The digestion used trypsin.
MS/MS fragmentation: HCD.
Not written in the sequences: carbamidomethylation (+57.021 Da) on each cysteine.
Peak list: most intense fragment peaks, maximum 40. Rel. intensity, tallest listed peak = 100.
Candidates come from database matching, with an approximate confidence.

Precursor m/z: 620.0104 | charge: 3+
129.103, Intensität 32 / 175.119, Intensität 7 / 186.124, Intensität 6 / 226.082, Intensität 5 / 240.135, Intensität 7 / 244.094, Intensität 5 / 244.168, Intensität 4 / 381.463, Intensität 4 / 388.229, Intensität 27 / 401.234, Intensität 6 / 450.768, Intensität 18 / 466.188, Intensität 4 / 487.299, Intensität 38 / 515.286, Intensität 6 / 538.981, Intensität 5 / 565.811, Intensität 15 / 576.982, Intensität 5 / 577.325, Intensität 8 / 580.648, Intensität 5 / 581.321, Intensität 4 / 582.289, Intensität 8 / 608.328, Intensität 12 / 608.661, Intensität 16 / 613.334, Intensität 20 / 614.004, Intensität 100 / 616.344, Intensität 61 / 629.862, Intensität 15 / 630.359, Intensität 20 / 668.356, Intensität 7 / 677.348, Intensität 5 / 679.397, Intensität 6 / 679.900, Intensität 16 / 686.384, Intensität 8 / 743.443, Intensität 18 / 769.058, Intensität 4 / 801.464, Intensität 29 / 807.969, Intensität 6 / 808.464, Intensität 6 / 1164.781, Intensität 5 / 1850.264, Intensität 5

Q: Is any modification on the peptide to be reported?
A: The answer is no.

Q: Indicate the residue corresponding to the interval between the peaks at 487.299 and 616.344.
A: Gap of 129.045 observed, consistent with residue mass 129.043 for glutamate (E).

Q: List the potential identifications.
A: ENEKVKTEVGKEVAAAR (prob. 0.99)

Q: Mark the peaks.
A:
175.12,y1
186.12,int. GK
226.08,b2-H2O
244.09,b2
388.23,y4
401.23,y8 2+
450.77,y9 2+
487.30,y5
515.29,y10 2+
538.98,y15 3+
565.81,y11 2+
582.29,b5-H2O
613.33,b11-NH3 2+
614.00,prec-H2O 3+
616.34,y6
629.86,y12 2+
630.36,y12 2+ isotope
677.35,b12-H2O 2+
679.40,y13 2+
743.44,y14 2+
801.46,y8
807.97,y15 2+
808.46,y15 2+ isotope